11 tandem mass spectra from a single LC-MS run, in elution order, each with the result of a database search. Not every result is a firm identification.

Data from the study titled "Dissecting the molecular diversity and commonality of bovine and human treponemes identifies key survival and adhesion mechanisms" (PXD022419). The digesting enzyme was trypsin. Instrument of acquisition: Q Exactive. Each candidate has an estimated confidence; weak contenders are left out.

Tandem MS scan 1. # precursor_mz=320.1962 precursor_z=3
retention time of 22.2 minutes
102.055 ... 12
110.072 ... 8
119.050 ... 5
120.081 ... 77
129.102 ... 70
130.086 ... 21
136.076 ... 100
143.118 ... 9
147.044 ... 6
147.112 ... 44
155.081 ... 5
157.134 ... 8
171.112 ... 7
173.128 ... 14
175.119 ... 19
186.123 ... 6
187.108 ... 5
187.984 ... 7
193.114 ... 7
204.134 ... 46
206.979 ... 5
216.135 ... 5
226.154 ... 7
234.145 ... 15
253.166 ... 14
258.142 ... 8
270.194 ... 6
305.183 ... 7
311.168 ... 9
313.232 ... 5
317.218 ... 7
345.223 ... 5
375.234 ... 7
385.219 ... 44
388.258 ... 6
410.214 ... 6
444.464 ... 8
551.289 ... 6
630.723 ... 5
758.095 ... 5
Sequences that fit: no reliable match

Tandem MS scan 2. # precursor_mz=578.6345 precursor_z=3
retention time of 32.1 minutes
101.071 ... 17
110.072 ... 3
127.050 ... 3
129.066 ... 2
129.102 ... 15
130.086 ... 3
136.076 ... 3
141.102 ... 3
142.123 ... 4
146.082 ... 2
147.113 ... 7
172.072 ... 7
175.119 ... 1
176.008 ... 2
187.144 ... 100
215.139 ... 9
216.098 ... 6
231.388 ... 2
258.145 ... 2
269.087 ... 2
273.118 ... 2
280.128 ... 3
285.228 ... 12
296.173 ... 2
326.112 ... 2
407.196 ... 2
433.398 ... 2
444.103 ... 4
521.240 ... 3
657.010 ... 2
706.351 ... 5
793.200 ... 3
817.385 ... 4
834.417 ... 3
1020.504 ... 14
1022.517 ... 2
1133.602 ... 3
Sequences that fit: no confident match

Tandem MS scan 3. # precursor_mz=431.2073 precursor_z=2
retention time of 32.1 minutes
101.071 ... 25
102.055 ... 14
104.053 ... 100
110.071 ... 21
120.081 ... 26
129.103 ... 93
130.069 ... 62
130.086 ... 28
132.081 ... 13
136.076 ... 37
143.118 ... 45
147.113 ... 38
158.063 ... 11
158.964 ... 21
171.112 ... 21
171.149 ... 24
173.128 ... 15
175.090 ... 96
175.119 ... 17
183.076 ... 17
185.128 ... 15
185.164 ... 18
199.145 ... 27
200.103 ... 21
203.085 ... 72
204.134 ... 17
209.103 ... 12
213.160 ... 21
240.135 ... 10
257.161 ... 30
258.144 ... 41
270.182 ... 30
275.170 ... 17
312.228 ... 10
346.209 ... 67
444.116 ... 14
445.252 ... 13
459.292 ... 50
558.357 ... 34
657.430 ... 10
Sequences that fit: not identified

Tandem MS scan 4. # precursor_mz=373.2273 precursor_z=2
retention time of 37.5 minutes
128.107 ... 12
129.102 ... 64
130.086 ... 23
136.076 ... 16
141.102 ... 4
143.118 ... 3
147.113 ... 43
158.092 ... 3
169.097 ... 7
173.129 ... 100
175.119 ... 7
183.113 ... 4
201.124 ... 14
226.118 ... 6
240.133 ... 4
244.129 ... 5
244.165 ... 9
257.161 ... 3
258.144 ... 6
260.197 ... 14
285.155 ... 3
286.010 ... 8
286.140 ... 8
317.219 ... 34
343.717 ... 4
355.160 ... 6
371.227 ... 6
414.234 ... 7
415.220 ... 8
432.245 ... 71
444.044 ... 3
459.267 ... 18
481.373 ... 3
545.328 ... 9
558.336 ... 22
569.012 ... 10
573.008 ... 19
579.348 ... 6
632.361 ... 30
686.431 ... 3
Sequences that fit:
* SILDGIK (90%)
Formula: C33H60N8O11; Bonds covered: 5 of 6
Annotated peaks:
- y1-H2O+, 129.102
- y1-NH3+, 130.086
- y1+, 147.113
- a2+, 173.129
- b2-H2O+, 183.113
- b2+, 201.124
- y2+, 260.197
- internal LDG, 286.140
- y3+, 317.219
- y4-H2O+, 414.234
- y4-NH3+, 415.220
- y4+, 432.245
- y5+, 545.328

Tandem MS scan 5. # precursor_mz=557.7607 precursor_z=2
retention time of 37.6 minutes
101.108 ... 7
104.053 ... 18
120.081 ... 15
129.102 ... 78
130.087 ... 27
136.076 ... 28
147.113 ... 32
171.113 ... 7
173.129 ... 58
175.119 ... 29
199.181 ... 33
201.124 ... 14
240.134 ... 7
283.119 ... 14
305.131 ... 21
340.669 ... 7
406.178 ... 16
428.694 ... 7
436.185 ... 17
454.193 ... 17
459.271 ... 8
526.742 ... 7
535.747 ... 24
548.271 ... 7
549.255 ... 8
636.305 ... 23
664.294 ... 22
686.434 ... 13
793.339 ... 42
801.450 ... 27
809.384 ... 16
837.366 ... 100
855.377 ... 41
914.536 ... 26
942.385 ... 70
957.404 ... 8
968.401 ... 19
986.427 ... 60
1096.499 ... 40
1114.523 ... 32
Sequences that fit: unknown

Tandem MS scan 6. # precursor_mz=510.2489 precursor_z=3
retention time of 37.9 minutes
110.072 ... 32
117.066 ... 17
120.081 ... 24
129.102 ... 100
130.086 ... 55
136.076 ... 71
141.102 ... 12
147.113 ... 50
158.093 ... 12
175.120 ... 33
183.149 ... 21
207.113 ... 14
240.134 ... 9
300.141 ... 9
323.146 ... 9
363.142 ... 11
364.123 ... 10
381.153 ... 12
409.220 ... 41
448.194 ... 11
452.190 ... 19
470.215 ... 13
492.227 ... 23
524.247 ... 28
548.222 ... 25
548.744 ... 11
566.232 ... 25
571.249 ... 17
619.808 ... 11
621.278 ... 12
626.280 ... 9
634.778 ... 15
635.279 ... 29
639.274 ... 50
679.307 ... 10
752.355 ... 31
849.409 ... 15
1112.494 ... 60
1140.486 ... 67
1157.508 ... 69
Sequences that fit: no confident match
Seems to contain ions of: ENHANIPLDDYAR, 3+, precursor 509.91. Ions: y1+ 175.120, b3+ 381.153, y3+ 409.220, b4+ 452.190, y4+ 524.247, b5+ 566.232, y5+ 639.274, y6+ 752.355, y7+ 849.409

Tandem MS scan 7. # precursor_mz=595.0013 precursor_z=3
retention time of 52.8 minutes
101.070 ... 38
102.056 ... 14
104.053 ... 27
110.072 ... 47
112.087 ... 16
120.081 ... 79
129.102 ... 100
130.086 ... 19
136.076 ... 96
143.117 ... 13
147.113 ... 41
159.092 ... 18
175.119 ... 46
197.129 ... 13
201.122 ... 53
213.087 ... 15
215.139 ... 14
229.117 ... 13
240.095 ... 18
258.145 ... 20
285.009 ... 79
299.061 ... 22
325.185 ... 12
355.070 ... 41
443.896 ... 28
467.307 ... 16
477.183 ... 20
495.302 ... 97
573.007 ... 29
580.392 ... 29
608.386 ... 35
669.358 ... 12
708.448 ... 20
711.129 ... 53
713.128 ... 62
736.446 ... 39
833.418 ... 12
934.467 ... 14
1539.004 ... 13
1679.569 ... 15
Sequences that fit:
* RGAPLIQITALNC[Carbamidomethyl]VEK (90%)
Formula: C77H135N23O23S; Bonds covered: 6 of 15
Annotated peaks:
- immonium Q, 101.070
- immonium E, 102.056
- immonium R-NH3, 112.087
- y1-H2O+, 129.102
- y1-NH3+, 130.086
- y1+, 147.113
- y2-H2O+, 258.145
- a5+, 467.307
- b5+, 495.302
- a6+, 580.392
- b6+, 608.386
- a7+, 708.448
- b7+, 736.446
- y7+, 833.418
- y8+, 934.467

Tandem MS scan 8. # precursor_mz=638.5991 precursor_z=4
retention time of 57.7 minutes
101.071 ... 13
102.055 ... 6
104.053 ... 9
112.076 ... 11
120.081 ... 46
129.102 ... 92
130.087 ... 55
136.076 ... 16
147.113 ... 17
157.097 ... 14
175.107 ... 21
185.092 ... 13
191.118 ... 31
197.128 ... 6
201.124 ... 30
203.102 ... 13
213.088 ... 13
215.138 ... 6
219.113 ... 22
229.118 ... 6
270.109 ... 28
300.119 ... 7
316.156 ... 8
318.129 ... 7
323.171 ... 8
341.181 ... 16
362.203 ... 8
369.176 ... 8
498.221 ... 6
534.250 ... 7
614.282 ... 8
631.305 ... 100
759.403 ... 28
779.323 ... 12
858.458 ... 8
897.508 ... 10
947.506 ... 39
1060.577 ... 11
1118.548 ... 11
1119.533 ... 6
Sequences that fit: not identified

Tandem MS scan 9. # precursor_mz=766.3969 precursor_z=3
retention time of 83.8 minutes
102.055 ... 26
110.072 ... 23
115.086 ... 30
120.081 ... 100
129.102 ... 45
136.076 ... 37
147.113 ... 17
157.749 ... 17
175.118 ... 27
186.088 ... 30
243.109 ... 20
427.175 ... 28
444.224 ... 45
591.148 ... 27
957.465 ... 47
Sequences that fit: no peptide assigned

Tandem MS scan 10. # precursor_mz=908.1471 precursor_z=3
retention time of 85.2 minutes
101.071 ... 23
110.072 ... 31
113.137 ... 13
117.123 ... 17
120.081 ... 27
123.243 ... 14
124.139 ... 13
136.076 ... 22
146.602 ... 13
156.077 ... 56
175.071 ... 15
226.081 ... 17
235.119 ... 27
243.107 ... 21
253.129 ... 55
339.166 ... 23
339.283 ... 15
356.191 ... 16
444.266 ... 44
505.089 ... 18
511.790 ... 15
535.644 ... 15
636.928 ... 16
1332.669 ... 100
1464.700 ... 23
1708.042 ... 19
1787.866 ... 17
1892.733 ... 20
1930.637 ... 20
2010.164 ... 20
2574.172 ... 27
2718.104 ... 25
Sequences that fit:
* QNLMVALEQLHLPETAAFLEEVAR (60%)
* none of these (40%)
Annotated peaks:
- a1+, 101.071
- immonium H, 110.072
- immonium F, 120.081
- b2-NH3+, 226.081
- b2+, 243.107
- b3-NH3+, 339.166
- b3+, 356.191
- y12+, 1332.669

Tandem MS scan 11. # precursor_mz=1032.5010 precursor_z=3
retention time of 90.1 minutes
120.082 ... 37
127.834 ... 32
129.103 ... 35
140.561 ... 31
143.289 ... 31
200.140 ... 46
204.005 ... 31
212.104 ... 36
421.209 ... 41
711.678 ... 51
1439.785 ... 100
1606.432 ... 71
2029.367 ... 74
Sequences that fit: no peptide assigned